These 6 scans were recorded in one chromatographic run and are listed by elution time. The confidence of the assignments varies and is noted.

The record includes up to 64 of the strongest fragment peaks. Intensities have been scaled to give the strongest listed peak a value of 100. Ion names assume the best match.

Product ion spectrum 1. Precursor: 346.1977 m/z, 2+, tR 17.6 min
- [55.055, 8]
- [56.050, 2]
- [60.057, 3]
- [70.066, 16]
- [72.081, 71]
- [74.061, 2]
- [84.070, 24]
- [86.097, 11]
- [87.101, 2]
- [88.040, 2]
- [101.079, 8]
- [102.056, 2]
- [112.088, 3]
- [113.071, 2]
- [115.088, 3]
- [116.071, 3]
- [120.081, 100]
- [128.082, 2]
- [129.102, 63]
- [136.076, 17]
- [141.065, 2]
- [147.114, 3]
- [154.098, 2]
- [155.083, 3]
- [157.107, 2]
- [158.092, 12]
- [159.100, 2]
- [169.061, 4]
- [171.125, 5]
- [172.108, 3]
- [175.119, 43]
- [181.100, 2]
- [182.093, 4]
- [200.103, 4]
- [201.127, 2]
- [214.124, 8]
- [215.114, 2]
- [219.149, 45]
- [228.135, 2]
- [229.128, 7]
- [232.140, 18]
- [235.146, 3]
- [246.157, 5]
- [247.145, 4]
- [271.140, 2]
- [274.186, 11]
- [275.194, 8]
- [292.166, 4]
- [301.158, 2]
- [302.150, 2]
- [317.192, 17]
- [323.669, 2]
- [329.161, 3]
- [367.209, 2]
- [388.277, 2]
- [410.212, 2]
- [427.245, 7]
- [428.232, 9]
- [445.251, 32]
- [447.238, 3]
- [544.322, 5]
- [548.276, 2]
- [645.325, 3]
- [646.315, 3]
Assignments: none
Best candidate: unassigned
Measured neutral mass: 690.381 Da

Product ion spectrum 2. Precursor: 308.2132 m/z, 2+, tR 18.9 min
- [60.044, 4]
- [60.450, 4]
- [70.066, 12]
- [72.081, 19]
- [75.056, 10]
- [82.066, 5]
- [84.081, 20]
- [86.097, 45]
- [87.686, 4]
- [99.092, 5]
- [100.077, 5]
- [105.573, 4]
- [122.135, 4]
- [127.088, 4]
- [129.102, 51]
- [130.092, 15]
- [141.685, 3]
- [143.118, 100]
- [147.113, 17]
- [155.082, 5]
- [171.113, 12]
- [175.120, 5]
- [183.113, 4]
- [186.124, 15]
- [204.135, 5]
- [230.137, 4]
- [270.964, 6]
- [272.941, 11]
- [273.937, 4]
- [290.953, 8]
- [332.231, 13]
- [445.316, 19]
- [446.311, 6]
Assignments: none
Best candidate: unidentified
Measured neutral mass: 614.412 Da

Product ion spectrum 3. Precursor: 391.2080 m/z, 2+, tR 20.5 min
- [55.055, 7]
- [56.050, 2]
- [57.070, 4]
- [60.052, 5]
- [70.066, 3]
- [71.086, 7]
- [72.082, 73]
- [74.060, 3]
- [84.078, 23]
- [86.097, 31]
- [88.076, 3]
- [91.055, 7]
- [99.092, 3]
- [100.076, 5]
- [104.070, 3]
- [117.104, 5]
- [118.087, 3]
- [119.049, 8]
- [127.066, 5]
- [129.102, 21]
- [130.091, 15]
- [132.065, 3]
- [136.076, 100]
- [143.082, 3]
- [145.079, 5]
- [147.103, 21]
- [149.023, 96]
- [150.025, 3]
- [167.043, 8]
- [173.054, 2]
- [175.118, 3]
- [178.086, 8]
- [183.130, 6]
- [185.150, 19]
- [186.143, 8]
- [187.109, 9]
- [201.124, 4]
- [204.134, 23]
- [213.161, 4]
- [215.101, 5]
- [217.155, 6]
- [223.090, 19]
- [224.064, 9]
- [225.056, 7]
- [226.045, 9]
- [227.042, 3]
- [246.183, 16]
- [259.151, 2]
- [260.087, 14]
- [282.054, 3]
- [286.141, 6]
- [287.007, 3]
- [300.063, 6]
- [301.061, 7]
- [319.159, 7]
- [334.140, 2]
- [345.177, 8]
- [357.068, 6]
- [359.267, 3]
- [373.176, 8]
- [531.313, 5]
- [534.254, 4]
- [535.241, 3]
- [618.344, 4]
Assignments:
* 246.183 = y2+
* 359.267 = y3+
* 531.313 = y5+
* 618.344 = y6+
* 129.102 = y1-H2O+
* 260.087 = internal SGD
* 286.141 = internal GDI
* 72.082 = immonium V
* 86.097 = immonium L/I
* 136.076 = immonium Y
Best candidate: YSGDIVK
Est. probability: 0.30
Other candidates: none of these 0.70
Measured neutral mass: 780.401 Da

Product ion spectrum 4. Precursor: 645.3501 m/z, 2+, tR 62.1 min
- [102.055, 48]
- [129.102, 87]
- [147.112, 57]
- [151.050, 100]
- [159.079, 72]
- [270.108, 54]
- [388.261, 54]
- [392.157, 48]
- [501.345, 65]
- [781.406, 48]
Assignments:
* 147.112 = y1+
* 388.261 = y3+
* 501.345 = y4+
* 159.079 = b2+
* 129.102 = y1-H2O+
* 270.108 = b3-H2O+
* 102.055 = immonium E
Best candidate: ASETGTLELLQK
Est. probability: 0.75
Other candidates: none of these 0.25
Measured neutral mass: 1288.686 Da

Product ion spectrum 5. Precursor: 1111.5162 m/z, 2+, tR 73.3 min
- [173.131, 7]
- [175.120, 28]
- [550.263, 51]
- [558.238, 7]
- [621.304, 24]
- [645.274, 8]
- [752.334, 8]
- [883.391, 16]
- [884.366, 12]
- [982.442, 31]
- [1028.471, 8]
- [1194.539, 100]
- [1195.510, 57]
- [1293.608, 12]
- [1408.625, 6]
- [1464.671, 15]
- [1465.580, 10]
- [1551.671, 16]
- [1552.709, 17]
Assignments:
* 175.120 = y1+
* 550.263 = y4+
* 621.304 = y5+
* 752.334 = y6+
* 883.391 = y7+
* 982.442 = y8+
* 1194.539 = y10+
* 1293.608 = y11+
* 1464.671 = y13+
* 1551.671 = y14+
* 173.131 = a2+
* 645.274 = internal PDVMMA
Best candidate: LSLDNQSGNVPDVMMAPYDR
Est. probability: 0.99
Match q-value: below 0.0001
Measured neutral mass: 2221.018 Da

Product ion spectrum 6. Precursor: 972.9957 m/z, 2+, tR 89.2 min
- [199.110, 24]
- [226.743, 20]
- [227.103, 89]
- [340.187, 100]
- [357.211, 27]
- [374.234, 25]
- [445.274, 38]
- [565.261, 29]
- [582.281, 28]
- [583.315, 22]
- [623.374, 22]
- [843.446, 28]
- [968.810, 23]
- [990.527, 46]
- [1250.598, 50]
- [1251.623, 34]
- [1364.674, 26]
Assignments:
* 374.234 = y3+
* 445.274 = y4+
* 843.446 = y8+
* 990.527 = y9+
* 1250.598 = y11+
* 582.281 = b6+
* 357.211 = y3-NH3+
* 565.261 = b6-NH3+
Best candidate: GANPELIEMFNNGLANLK
Est. probability: 0.90
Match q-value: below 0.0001
Measured neutral mass: 1943.977 Da

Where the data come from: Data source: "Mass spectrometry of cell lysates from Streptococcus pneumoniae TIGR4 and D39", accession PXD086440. The study's record names Streptococcus pneumoniae TIGR4 and Streptococcus pneumoniae D39. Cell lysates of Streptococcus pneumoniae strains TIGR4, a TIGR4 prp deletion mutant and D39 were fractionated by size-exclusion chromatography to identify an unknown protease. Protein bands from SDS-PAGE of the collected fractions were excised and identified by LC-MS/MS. Filtered lysates separated on Superdex 75 SEC; fractions 4-5 concentrated (10 kDa cutoff), run on 12% SDS-PAGE, Coomassie-stained bands excised and trypsin-digested; LC-MS/MS on Q Exactive HF. Recorded for this sample: strain: TIGR4; genotype: wild type; material: cell lysate; extract: size-exclusion fractions 4-5, >10 kDa, SDS-PAGE band. Peptides were generated by digestion with trypsin. What were the spectra measured on? Q Exactive HF.